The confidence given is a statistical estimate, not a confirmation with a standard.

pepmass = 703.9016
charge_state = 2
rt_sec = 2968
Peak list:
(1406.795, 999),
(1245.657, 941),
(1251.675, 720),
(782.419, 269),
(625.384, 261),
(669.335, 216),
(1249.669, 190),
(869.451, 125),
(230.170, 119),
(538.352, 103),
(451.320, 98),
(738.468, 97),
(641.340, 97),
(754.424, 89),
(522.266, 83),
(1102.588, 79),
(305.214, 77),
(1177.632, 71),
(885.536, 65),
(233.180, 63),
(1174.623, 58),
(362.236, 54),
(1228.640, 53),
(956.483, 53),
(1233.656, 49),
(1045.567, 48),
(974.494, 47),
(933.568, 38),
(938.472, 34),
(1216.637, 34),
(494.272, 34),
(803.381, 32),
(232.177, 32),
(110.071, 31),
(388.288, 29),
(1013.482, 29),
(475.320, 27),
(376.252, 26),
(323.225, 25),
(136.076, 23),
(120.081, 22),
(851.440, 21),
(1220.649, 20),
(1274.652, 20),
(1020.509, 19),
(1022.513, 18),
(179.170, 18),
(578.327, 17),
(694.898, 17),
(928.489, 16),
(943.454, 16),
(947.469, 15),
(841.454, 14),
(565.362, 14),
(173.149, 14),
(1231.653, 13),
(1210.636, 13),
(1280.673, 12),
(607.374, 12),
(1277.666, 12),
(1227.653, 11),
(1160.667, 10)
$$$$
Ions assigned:
451.320  y1 +K[+304.2071]
538.352  y2 +S
625.384  y3 +S
738.468  y4 +I
885.536  y5 +F
1045.567  y6 +C[+57.0215]
362.236  b1 +[+304.2071]-G
522.266  b2 +C[+57.0215]
669.335  b3 +F
782.419  b4 +I
869.451  b5 +S
956.483  b6 +S
607.374  y3-H2O
851.440  b5-H2O
938.472  b6-H2O
494.272  a2
641.340  a3
754.424  a4
841.454  a5
928.489  a6
694.898  p-H2O²⁺
1406.795  p
120.081  F immonium
305.214  cleaved tag
Potential peptides:
1) [+304.2071]-GC[+57.0215]FISSK[+304.2071], probability 99%
Elemental formula: C50[13C]14H105N11[15N]4O17S
Calculated monoisotopic mass: 1405.7885 Da
Bond coverage: 6 of 6
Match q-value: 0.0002
Observed mass: 1405.789 Da

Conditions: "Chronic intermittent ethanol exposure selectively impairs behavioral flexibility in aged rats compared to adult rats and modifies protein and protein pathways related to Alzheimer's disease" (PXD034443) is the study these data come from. The analysed material came from Rattus norvegicus. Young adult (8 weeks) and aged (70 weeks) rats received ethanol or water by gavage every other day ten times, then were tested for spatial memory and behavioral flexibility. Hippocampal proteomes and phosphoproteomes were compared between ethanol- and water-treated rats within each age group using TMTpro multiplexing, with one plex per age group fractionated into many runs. Experimental condition: material: hippocampus; time: young adult (8 weeks old at start); tmt mix: ethanol gavage and water gavage rats; fraction: 13. The enzyme used for digestion was trypsin. The mass spectrometer used for acquisition was Q Exactive HF.